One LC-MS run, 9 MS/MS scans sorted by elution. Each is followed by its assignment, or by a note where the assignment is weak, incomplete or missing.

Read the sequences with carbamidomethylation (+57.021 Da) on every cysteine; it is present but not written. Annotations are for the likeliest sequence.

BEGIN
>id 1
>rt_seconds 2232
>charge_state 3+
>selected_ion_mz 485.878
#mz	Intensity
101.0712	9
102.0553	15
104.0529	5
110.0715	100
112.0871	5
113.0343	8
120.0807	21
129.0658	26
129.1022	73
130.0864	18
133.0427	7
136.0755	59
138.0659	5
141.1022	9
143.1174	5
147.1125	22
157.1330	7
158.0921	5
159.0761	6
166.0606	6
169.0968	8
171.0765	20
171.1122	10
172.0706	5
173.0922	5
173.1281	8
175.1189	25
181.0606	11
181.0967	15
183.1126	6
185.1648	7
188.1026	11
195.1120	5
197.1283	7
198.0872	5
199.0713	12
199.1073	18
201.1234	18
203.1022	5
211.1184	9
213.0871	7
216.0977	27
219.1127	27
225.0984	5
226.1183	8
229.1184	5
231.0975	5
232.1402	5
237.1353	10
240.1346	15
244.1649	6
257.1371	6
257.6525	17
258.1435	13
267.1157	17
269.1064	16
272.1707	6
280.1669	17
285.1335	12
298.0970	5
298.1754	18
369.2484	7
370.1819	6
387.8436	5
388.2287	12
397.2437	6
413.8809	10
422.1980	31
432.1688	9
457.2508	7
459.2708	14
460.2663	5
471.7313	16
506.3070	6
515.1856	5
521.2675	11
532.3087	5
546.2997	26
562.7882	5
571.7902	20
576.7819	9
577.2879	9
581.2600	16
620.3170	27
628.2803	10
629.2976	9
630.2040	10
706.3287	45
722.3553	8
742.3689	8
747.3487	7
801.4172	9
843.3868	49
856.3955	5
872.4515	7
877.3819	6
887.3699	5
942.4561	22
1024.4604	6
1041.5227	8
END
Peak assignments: 147.1125 (y1+ +K), 532.3087 (y4+ +EKQ), 877.3819 (y7+ +DDD), 1024.4604 (y8+ +F), 581.2600 (y9++ +H), 387.8436 (y9+++), 432.1688 (b3+ +YMH), 129.1022 (y1-H2O+), 130.0864 (y1-NH3+), 258.1435 (y2-NH3+), 257.6525 (y4-H2O++), 267.1157 (a2+), 515.1856 (int. HFDD), 101.0712 (imm(Q)), 102.0553 (imm(E)), 104.0529 (imm(M)), 110.0715 (imm(H)), 120.0807 (imm(F)), 136.0755 (imm(Y))
Proposed peptide: YMHFDDDEKQK - medium, 80%

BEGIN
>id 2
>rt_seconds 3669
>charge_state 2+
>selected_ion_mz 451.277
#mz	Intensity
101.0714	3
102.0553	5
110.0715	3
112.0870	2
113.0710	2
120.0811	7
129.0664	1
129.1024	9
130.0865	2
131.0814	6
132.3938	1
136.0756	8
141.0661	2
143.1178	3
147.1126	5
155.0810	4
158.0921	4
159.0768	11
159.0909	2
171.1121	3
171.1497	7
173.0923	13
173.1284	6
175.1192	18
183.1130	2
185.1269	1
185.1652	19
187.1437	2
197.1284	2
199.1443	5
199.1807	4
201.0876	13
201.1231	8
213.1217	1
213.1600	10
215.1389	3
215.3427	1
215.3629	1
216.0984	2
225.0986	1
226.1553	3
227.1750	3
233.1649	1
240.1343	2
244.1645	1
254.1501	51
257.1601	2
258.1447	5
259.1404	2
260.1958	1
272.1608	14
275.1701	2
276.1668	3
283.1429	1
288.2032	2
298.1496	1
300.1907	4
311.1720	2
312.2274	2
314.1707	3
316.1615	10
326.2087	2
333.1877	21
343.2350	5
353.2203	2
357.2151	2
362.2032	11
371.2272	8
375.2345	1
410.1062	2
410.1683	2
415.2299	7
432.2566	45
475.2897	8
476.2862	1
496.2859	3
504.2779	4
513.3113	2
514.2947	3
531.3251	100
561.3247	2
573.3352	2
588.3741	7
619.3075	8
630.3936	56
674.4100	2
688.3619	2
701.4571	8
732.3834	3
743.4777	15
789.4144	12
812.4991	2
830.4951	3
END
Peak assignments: 175.1192 (y1+ +R), 276.1668 (y2+ +T), 333.1877 (y3+ +G), 432.2566 (y4+ +V), 531.3251 (y5+ +V), 630.3936 (y6+ +V), 743.4777 (y7+ +L), 159.0768 (b2+ +AS), 272.1608 (b3+ +L), 371.2272 (b4+ +V), 158.0921 (y1-NH3+), 259.1404 (y2-NH3+), 316.1615 (y3-NH3+), 415.2299 (y4-NH3+), 513.3113 (y5-H2O+), 514.2947 (y5-NH3+), 257.1601 (y5-H2O++), 812.4991 (y8-H2O+), 141.0661 (b2-H2O+), 254.1501 (b3-H2O+), 353.2203 (b4-H2O+), 131.0814 (a2+), 244.1645 (a3+), 343.2350 (a4+), 171.1497 (int. VV-CO), 173.1284 (int. SL-CO), 183.1130 (int. SL-H2O), 185.1652 (int. LV-CO), 199.1443 (int. VV), 201.1231 (int. SL), 213.1600 (int. LV), 240.1343 (int. VGT-H2O), 258.1447 (int. VGT), 300.1907 (int. SLV), 312.2274 (int. LVV), 357.2151 (int. VVGT), 112.0870 (imm(R-NH3))
Proposed peptide: ASLVVVGTR - high, 99%
Modified residues: none
Matched intensity: 69%

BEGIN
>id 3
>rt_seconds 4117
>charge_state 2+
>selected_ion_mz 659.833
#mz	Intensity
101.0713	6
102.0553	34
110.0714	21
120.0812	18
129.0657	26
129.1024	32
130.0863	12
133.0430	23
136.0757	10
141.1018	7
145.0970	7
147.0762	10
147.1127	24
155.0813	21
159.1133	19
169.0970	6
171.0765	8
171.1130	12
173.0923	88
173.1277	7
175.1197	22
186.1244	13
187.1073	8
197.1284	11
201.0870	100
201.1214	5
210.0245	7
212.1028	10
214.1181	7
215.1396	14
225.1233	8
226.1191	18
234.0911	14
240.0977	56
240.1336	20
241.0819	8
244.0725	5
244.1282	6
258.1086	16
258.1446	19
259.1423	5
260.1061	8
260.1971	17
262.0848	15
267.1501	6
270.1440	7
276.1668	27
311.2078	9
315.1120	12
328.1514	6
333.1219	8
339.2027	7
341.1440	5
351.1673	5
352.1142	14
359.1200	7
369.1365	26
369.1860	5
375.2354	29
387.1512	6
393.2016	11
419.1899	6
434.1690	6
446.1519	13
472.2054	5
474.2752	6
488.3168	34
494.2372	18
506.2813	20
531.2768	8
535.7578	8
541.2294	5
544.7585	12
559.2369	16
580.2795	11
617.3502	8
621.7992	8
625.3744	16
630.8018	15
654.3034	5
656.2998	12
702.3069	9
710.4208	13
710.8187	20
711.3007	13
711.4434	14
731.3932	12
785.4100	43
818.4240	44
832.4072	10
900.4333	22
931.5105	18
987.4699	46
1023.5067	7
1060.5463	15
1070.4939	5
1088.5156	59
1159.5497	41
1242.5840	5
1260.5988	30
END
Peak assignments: 147.1127 (y1+ +K), 260.1971 (y2+ +I), 617.3502 (y5+ +EDI), 731.3932 (y6+ +N), 818.4240 (y7+ +S), 931.5105 (y8+ +L), 1060.5463 (y9+ +E), 258.1086 (b2+ +EQ), 387.1512 (b3+ +E), 129.1024 (y1-H2O+), 130.0863 (y1-NH3+), 240.0977 (b2-H2O+), 241.0819 (b2-NH3+), 369.1365 (b3-H2O+), 102.0553 (a1+), 101.0713 (imm(Q))
Proposed peptide: EQELSNEDIIK selected as M+1 - high, 99%
Modified residues: none
Matched intensity: 20%

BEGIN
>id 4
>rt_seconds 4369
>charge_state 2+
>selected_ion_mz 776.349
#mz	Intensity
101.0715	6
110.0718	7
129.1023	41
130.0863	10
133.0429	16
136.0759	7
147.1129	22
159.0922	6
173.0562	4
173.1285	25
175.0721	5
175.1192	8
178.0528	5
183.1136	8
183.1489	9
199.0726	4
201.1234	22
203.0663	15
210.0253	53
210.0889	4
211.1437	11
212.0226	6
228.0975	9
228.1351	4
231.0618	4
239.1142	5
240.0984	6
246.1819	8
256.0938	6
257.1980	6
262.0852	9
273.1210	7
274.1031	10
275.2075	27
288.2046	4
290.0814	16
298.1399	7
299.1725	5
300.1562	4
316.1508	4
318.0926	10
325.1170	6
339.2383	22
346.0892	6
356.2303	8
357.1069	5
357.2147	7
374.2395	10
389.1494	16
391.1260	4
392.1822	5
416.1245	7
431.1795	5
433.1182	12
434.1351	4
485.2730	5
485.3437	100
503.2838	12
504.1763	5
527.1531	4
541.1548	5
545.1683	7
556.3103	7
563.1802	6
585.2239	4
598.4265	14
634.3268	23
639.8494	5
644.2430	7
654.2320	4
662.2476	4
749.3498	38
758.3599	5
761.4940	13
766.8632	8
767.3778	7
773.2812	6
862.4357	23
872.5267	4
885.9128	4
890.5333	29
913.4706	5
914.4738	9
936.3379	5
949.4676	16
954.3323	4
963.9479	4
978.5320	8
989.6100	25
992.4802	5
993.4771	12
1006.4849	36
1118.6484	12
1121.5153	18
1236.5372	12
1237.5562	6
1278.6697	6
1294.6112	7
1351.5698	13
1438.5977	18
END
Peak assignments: none
Proposed peptide: unassigned

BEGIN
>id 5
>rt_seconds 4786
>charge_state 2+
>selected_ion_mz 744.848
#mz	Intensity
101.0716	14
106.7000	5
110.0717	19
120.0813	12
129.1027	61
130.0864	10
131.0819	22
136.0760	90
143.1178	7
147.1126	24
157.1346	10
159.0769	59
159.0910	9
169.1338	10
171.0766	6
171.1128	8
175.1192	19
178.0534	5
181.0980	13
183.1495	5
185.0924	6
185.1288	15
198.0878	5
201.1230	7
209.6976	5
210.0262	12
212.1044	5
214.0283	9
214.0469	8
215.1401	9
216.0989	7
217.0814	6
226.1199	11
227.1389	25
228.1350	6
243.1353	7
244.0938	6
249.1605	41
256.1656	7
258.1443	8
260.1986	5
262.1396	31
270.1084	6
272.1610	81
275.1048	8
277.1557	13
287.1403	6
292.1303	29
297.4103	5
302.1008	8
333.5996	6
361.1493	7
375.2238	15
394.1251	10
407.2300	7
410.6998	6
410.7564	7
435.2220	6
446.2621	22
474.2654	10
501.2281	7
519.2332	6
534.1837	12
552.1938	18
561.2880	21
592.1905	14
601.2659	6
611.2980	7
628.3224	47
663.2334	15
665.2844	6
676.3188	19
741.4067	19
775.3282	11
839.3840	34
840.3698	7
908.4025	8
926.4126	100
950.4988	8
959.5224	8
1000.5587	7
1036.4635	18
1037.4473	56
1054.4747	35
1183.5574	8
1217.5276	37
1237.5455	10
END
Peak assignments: none
Proposed peptide: no peptide assigned

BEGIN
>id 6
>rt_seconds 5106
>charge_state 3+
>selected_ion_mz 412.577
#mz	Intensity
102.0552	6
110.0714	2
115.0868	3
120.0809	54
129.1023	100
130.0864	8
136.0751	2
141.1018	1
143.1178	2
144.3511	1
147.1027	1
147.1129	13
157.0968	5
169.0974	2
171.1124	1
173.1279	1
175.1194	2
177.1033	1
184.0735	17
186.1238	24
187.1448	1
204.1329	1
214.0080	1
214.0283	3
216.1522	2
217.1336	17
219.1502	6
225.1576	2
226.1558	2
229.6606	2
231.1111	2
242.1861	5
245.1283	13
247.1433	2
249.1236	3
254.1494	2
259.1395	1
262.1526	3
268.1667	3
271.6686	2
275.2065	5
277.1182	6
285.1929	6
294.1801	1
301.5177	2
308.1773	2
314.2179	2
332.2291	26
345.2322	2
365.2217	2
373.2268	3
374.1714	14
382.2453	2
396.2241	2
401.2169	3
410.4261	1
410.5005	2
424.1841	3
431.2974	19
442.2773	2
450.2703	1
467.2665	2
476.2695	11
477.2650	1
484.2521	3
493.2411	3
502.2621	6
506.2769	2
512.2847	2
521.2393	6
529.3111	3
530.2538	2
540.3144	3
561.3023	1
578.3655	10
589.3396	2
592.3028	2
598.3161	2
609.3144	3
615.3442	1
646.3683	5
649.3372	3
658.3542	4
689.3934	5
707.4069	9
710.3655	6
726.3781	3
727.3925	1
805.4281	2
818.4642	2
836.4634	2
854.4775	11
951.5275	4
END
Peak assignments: 147.1129 (y1+ +K), 275.2065 (y2+ +K), 332.2291 (y3+ +G), 431.2974 (y4+ +V), 216.1522 (y4++), 578.3655 (y5+ +F), 707.4069 (y6+ +E), 854.4775 (y7+ +F), 951.5275 (y8+ +P), 476.2695 (y8++), 540.3144 (y9++ +K), 157.0968 (b1+ +[+43.0058]-L), 285.1929 (b2+ +K), 382.2453 (b3+ +P), 529.3111 (b4+ +F), 658.3542 (b5+ +E), 805.4281 (b6+ +F), 130.0864 (y1-NH3+), 314.2179 (y3-H2O+), 689.3934 (y6-H2O+), 836.4634 (y7-H2O+), 467.2665 (y8-H2O++), 268.1667 (b2-NH3+), 365.2217 (b3-NH3+), 512.2847 (b4-NH3+), 129.1023 (a1+), 186.1238 (int. GK), 217.1336 (int. PF-CO), 219.1502 (int. FV-CO), 226.1558 (int. KP), 245.1283 (int. PF), 247.1433 (int. FV), 249.1236 (int. FE-CO), 277.1182 (int. FE), 374.1714 (int. PFE), 424.1841 (int. FEF), 502.2621 (int. KPFE), 521.2393 (int. PFEF), 102.0552 (imm(E)), 120.0809 (imm(F))
Proposed peptide: [+43.0058]-LKPFEFVGKK - fairly high, 90%
Modified residues: carbamylation on the N-terminus
Matched intensity: 77%

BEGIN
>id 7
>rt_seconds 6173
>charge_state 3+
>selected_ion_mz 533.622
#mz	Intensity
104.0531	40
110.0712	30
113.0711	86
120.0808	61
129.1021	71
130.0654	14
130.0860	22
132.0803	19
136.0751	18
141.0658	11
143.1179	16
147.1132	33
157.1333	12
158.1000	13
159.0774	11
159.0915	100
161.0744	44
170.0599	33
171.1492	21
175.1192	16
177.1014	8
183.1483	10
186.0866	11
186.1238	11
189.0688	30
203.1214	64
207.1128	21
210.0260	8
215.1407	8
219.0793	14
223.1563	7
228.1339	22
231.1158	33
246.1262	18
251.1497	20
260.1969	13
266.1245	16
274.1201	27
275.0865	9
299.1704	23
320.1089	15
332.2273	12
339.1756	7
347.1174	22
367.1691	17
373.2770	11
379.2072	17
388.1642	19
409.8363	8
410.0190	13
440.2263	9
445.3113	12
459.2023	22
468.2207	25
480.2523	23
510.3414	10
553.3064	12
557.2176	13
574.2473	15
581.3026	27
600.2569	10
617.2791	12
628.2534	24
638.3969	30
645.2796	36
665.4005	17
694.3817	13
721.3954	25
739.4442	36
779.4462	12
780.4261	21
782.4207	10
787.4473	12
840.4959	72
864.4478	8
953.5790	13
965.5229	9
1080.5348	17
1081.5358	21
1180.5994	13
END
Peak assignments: 147.1132 (y1+ +K), 260.1969 (y2+ +L), 373.2770 (y3+ +I), 510.3414 (y4+ +H), 638.3969 (y6+ +GA), 739.4442 (y7+ +T), 840.4959 (y8+ +T), 953.5790 (y9+ +I), 347.1174 (b2+ +WC), 574.2473 (b4+ +LN), 645.2796 (b5+ +A), 129.1021 (y1-H2O+), 130.0860 (y1-NH3+), 557.2176 (b4-NH3+), 628.2534 (b5-NH3+), 266.1245 (int. GAH), 299.1704 (int. LNA), 379.2072 (int. GAHI), 388.1642 (int. CLN), 459.2023 (int. CLNA), 110.0712 (imm(H)), 159.0915 (imm(W))
Proposed peptide: WCLNAITTGAHILK selected as M+1 - high, 99%
Modified residues: only the fixed ones
Matched intensity: 37%

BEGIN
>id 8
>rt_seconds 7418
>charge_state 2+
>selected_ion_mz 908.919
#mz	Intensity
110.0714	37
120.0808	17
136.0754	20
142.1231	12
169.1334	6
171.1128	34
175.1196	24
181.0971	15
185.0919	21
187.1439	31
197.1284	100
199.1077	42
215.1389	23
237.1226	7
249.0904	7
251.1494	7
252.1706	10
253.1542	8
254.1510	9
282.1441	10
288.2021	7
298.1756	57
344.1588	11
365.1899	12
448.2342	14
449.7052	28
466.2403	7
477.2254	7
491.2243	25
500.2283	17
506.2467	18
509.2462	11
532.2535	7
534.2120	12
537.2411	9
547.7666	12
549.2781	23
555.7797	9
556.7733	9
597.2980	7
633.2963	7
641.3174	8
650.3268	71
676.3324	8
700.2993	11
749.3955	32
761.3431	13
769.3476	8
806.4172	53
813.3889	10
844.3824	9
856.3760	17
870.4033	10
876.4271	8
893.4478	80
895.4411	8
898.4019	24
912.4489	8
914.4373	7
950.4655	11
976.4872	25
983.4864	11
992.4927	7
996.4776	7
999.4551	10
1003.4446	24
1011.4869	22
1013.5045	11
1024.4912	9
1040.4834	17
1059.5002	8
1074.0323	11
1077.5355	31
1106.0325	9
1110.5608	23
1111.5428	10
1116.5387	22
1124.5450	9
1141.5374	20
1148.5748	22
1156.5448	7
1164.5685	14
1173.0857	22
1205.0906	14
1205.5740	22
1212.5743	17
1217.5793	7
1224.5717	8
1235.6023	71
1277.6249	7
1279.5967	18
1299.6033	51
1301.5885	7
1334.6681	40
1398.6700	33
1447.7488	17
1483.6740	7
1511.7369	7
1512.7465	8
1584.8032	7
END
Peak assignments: 175.1196 (y1+ +R), 466.2403 (y3+ +YQ), 769.3476 (y6+ +SSE), 856.3760 (y7+ +S), 1003.4446 (y8+ +F), 1116.5387 (y9+ +L), 1279.5967 (y10+ +Y), 1483.6740 (y12+ +GF), 537.2411 (b5+), 700.2993 (b6+ +Y), 813.3889 (b7+ +L), 509.2462 (a5+), 120.0808 (imm(F)), 136.0754 (imm(Y))
Proposed peptide: FGQGFYLFSSSEYQR selected as M+1 - fairly high, 90%
Modified residues: none
Matched intensity: 11%

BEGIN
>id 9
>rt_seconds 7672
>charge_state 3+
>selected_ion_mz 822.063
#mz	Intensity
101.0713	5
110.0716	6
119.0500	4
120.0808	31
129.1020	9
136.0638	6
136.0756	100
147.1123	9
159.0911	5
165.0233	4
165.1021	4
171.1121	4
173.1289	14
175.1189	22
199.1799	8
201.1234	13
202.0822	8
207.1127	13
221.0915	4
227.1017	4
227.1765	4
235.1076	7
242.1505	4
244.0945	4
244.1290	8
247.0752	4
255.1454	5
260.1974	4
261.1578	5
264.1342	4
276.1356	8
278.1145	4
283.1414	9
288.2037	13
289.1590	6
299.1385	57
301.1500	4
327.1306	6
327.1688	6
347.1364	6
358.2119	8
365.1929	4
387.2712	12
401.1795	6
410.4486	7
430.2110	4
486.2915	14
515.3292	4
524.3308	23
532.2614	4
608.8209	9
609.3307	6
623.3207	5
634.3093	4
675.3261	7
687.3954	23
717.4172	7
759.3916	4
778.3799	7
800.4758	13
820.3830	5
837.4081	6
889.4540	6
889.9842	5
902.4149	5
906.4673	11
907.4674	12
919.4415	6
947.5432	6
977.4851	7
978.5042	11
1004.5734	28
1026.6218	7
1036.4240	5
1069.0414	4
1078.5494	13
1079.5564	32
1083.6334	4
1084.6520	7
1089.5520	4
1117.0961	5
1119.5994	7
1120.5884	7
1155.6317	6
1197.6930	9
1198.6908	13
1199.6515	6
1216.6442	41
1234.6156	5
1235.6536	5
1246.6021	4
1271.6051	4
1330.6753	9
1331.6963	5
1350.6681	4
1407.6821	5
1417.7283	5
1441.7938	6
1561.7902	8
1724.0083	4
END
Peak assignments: 175.1189 (y1+ +R), 288.2037 (y2+ +L), 387.2712 (y3+ +V), 524.3308 (y4+ +H), 687.3954 (y5+ +Y), 800.4758 (y6+ +L), 947.5432 (y7+ +F), 1004.5734 (y8+ +G), 1119.5994 (y9+ +D), 1216.6442 (y10+ +P), 608.8209 (y10++), 1330.6753 (y11+ +N), 1417.7283 (y12+ +S), 1561.7902 (y14+ +GS), 1069.0414 (y20++), 327.1306 (b2+ +YY), 902.4149 (b8+), 299.1385 (a2+), 202.0822 (int. SN), 221.0915 (int. YG), 244.1290 (int. GSV), 261.1578 (int. FL), 276.1356 (int. FQ), 278.1145 (int. YGG), 301.1500 (int. GGSV), 101.0713 (imm(Q)), 110.0716 (imm(H)), 120.0808 (imm(F)), 136.0756 (imm(Y))
Proposed peptide: YYGGSVFQGSSNPDGFLYHVLR selected as M+1 - high, 98%
Modified residues: none
Matched intensity: 50%

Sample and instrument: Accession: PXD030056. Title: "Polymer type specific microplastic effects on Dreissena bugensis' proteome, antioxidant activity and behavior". The material is from Dreissena rostriformis bugensis. Experimental condition: material: digestive gland. Cleavage enzyme: trypsin. Recorded on Q Exactive HF-X.